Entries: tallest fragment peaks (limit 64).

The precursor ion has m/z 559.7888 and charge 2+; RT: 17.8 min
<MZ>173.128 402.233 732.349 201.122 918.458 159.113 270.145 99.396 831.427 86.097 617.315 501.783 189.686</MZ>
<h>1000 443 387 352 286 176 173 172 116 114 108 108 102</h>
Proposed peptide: SLSVDSGAPSAK (prob. 90%)
Mods: none
Formula: C46H79N13O19
Monoisotopic mass: 1117.5615 Da
Error: +1.4 ppm
Neutral mass: 1117.563 Da
Order taken from the database: S1-L2, S6-A8, P9-K12
Marked peaks:
86.097,imm. L/I
173.128,a2
201.122,b2
270.145,b3-H2O
402.233,y4
617.315,y7
732.349,y8
831.427,y9
918.458,y10

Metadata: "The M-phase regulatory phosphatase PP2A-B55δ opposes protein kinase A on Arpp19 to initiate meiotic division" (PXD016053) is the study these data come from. Organism(s): Xenopus laevis. Proteins were cut into peptides with trypsin. Measured on Q Exactive Plus.